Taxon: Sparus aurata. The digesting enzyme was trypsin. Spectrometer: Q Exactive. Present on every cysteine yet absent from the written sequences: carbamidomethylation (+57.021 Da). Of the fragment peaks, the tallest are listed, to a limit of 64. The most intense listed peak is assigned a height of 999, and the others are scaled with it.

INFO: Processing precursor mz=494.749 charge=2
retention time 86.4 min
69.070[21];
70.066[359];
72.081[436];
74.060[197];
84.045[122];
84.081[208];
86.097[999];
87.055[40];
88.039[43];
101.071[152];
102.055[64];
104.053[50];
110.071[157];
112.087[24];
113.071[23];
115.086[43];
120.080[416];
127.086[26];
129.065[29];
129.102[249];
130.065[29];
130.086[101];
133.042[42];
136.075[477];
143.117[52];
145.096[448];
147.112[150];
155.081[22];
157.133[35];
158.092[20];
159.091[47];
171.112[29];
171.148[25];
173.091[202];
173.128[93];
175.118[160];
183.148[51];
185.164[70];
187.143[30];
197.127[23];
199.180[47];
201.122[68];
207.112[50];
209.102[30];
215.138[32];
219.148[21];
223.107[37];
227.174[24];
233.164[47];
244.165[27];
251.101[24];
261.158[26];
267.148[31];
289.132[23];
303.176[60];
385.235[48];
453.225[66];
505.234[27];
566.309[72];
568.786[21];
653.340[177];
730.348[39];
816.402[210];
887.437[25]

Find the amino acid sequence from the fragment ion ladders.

The neutral mass calculated from the precursor m/z 494.749 and charge 2+ is 987.483 Da.

Series: y; read from: C-terminus; start: water plus a proton (19.018):
y1 175.118: +156.100 = R
y3 453.225: +278.107 = possibly D + Y, or F + M
y4 566.309: +113.084 = L/I
y5 653.340: +87.031 = S
y6 816.402: +163.062 = Y
y7 887.437: +71.035 = A
Intact peptide (MH+) less the final y ion: 101.05 = T

These steps get as far as TAYSL[278.107 Da]R, leaving the gaps open. L is written for L/I.

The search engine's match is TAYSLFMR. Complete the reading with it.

FM accounts for the 278.107 gap (calc. 278.109).
Its calculated mass is 987.485 Da, and the precursor gives 987.483.

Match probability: 99%
Interpreted peaks:
175.118,y1 +R
453.225,y3 +FM
566.309,y4 +L
653.340,y5 +S
816.402,y6 +Y
887.437,y7 +A
173.091,b2 +TA
158.092,y1-NH3
289.132,y2-NH3
155.081,b2-H2O
74.060,a1
145.096,a2
173.128,int SL-CO
201.122,int SL
223.107,int YS-CO
233.164,int LF-CO
251.101,int YS
261.158,int LF
86.097,L/I immonium
104.053,M immonium
112.087,R-NH3 immonium
120.080,F immonium
136.075,Y immonium